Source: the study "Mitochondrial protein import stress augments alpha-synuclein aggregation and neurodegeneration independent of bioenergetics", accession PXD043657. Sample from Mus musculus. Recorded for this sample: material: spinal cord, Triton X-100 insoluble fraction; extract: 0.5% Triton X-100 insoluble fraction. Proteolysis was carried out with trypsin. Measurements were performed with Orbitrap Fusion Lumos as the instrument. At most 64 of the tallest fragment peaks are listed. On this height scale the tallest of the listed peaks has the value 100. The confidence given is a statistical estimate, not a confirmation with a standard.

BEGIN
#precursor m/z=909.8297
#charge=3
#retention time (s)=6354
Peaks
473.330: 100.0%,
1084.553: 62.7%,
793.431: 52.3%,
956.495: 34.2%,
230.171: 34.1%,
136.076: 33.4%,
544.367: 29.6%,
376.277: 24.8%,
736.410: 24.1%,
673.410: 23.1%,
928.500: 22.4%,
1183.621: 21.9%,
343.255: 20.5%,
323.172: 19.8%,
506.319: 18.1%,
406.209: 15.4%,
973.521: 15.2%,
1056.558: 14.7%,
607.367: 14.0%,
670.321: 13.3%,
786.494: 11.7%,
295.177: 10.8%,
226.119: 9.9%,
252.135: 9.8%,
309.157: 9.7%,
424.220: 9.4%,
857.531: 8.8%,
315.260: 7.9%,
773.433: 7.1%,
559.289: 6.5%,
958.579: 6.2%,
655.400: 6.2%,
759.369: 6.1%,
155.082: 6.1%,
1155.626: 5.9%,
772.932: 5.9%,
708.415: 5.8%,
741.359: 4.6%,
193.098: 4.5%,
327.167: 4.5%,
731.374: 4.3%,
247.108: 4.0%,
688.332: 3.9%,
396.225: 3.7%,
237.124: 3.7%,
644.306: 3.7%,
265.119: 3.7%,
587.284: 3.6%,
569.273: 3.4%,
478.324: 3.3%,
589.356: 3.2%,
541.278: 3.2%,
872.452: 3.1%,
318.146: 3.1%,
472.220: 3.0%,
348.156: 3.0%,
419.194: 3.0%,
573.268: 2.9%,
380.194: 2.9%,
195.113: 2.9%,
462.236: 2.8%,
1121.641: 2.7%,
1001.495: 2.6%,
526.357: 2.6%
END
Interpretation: (tmt)-LYTEGYQVPPGATYTAIEAPK(tmt) - 99%
Elemental formula: C121[13C]8H197N25[15N]2O37
Theoretical neutral mass: 2726.4573 Da
Explained intensity: 84%
Bond coverage: 16 of 20
Organism: Mus musculus
Observed mass: 2726.467 Da
Order taken from the database: P9-T13
Fragment matches:
* 376.277 = y1
* 473.330 = y2
* 544.367 = y3
* 673.410 = y4
* 786.494 = y5
* 857.531 = y6
* 958.579 = y7
* 1121.641 = y8
* 772.932 = y13²⁺
* 343.255 = b1
* 506.319 = b2
* 607.367 = b3
* 736.410 = b4
* 793.431 = b5
* 956.495 = b6
* 1084.553 = b7
* 1183.621 = b8
* 526.357 = y3-H2O
* 655.400 = y4-H2O
* 589.356 = b3-H2O
* 315.260 = a1
* 478.324 = a2
* 708.415 = a4
* 928.500 = a6
* 1056.558 = a7
* 1155.626 = a8
* 155.082 = PG internal
* 195.113 = PP internal
* 226.119 = PGA internal
* 237.124 = YT-CO internal
* 247.108 = YT-H2O internal
* 252.135 = PPG internal
* 265.119 = YT internal
* 323.172 = PPGA internal
* 327.167 = PGAT internal
* 424.220 = PPGAT internal
* 587.284 = PPGATY internal
* 136.076 = imm. Y
* 230.171 = tag ion
* 773.433 = y13²⁺ 13C